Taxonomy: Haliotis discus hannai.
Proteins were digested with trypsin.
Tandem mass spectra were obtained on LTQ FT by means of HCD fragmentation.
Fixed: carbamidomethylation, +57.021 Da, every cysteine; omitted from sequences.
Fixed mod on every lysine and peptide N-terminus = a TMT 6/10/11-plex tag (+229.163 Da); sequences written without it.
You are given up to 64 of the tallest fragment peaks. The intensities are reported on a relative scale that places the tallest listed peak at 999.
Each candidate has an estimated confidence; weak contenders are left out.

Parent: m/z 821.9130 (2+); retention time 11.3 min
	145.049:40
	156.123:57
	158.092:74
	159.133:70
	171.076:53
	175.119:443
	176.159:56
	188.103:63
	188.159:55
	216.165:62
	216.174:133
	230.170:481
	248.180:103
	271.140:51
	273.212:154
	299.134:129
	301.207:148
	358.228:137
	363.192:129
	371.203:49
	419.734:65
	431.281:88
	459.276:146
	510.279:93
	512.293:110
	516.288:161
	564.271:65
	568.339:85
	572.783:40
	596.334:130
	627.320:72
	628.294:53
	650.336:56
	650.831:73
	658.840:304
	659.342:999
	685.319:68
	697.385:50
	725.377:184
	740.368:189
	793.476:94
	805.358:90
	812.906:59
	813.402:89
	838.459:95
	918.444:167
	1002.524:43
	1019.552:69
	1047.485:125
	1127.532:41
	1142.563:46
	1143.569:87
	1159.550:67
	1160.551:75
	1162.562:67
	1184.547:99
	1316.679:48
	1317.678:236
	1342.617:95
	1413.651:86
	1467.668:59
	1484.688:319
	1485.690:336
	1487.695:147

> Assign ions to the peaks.
y1-NH3+ 158.092 | y1+ 175.119 | tag ion 230.170 | a1+ 273.212 | b1+ 301.207 | b2+ 358.228 | y3-NH3+ 371.203 | b6++ 419.734 | a3+ 431.281 | b3+ 459.276 | y4+ 516.288 | b8++ 564.271 | a4+ 568.339 | b4+ 596.334 | y5-H2O+ 627.320 | b9++ 628.294 | b10++ 685.319 | a5+ 697.385 | b5+ 725.377 | y6+ 805.358 | precursor-H2O++ 812.906 | precursor-NH3++ 813.402 | b6+ 838.459 | y7+ 918.444 | y8+ 1047.485 | b8+ 1127.532 | y9+ 1184.547 | y11+ 1342.617

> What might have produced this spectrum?
AGTHELCEQNVR - 0.99

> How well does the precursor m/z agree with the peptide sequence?
theoretical_mz=821.9121; error=+1.1 ppm.